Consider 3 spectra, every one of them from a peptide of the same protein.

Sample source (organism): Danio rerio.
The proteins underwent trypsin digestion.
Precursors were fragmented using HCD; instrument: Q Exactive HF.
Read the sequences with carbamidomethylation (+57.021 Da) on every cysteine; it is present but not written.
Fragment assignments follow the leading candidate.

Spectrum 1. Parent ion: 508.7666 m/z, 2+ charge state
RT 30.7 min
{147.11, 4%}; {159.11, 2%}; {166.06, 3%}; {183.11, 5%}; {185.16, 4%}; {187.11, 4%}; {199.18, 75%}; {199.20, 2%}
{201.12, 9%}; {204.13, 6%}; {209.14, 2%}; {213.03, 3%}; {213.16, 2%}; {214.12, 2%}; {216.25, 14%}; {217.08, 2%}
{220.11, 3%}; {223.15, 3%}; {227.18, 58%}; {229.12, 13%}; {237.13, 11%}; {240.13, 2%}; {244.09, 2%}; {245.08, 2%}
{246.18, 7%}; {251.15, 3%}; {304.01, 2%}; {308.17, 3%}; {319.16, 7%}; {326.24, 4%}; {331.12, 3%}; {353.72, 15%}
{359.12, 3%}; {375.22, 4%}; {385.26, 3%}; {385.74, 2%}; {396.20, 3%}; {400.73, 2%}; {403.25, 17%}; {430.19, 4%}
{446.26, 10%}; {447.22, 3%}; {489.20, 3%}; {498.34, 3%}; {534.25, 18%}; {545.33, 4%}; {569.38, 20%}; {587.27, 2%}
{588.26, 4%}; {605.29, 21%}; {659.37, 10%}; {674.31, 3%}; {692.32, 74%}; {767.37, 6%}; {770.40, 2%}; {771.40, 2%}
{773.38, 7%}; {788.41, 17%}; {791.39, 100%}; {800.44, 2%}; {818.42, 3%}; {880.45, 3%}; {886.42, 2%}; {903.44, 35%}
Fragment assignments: 147.11: y1 +K | 246.18: y2 +V | 375.22: y3 +E | 446.26: y4 +A | 545.33: y5 +V | 659.37: y6 +N | 788.41: y7 +E | 903.44: y8 +D | 229.12: b2 +ID | 770.40: y7-H2O | 886.42: y8-NH3 | 201.12: a2
Candidates, best first:
#1 IDENVAEVK | 99%

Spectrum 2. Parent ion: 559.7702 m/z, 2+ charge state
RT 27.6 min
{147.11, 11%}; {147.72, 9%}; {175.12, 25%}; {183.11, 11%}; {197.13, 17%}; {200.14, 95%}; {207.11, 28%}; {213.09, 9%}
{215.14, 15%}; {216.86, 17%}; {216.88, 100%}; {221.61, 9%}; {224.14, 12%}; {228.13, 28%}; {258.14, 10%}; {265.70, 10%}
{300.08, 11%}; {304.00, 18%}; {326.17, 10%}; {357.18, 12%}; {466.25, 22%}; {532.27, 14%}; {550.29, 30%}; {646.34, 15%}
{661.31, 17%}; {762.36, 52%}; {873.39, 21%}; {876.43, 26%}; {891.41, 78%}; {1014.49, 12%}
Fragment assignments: 175.12: y1 +R | 532.27: y4 +EVE | 661.31: y5 +E | 762.36: y6 +T | 891.41: y7 +E | 228.13: b2 +NL | 357.18: b3 +E | 873.39: y7-H2O | 200.14: a2
Candidates, best first:
#1 NLETEEVER | 99%

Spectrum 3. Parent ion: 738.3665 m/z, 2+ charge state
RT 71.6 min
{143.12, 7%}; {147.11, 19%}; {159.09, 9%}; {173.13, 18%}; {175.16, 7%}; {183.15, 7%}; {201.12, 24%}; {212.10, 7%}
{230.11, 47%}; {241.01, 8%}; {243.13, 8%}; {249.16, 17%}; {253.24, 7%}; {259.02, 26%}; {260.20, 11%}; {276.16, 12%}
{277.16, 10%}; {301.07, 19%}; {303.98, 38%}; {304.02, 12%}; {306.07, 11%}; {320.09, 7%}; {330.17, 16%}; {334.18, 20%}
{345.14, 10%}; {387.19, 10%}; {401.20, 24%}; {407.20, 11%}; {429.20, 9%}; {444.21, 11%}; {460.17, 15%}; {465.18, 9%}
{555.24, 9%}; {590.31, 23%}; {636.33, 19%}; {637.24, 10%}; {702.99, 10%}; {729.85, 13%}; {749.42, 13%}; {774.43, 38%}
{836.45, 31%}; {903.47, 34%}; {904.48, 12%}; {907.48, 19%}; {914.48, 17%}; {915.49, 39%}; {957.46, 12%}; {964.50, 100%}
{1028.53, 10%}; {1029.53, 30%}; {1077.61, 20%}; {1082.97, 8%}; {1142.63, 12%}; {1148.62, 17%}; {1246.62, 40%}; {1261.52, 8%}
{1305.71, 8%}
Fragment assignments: 147.11: y1 +K | 260.20: y2 +I | 590.31: y5 +TND | 774.43: y7 +AL | 903.47: y8 +E | 1246.62: y11 +DDL | 230.11: b2 +TQ | 345.14: b3 +D | 460.17: b4 +D | 212.10: b2-H2O | 555.24: b5-H2O | 729.85: p-NH3^2+ | 444.21: int LTND
Candidates, best first:
#1 TQDDLEALTNDIK | 99%

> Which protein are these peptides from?
Syntaxin-3 (stx3b, Q6PHV0).

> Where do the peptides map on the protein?
IDENVAEVK (46-54), TQDDLEALTNDIK (70-82), NLETEEVER (98-106).

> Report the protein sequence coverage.
31 of 288 residues covered (11%).